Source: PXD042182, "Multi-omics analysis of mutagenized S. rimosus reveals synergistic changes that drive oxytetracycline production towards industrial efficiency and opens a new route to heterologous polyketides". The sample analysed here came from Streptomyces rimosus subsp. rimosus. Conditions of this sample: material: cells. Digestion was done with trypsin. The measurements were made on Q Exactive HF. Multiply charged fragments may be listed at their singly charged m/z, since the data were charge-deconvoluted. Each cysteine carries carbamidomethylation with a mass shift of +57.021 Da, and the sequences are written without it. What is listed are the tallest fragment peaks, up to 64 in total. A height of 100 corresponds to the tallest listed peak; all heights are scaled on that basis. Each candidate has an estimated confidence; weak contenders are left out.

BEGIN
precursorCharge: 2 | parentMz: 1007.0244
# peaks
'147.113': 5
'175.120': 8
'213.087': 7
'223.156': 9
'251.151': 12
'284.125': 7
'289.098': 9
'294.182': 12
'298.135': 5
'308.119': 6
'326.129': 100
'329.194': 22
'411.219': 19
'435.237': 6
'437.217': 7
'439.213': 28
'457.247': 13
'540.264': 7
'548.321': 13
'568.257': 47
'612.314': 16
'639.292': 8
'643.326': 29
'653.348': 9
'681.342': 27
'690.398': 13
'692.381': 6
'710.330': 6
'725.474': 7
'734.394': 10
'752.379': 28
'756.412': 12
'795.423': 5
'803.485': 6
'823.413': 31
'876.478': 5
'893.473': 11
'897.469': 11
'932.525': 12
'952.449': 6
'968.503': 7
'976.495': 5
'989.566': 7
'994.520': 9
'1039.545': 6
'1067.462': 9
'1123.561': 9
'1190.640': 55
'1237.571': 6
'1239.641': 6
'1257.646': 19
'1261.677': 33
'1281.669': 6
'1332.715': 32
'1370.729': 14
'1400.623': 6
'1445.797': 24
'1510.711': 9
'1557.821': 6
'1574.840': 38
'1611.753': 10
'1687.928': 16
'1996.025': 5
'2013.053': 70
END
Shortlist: {"MGHIELAAPVTHIWYFK": "near certain"}
PTMs: none; Elemental formula: C97H141N23O22S; Monoisotopic mass: 2012.0342 Da; Intensity explained: 76%; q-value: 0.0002; From protein: DNA-directed RNA polymerase subunit beta' (rpoC, A0ABY3Z3N9); Protein positions: 92-108; Taxon: Streptomyces rimosus; Residues the ladder does not order: M1-H3, P9-V10
Annotation: 147.113 is y1+, 223.156 is int HI-CO, 251.151 is int HI, 294.182 is y2+, 298.135 is a3+, 308.119 is b3-H2O+, 326.129 is b3+, 411.219 is a4+, 435.237 is int PVTH, 437.217 is int GHIE, 439.213 is b4+, 457.247 is y3+, 540.264 is a5+, 548.321 is int PVTHI, 568.257 is b5+, 643.326 is y4+, 653.348 is a6+, 681.342 is b6+, 752.379 is b7+, 756.412 is y5+, 795.423 is a8+, 823.413 is b8+, 893.473 is y6+, 994.520 is y7+, 1190.640 is y9+, 1239.641 is b12-H2O+, 1257.646 is b12+, 1261.677 is y10+, 1332.715 is y11+, 1370.729 is b13+, 1445.797 is y12+, 1557.821 is y13-NH3+, 1574.840 is y13+, 1687.928 is y14+, 2013.053 is parent+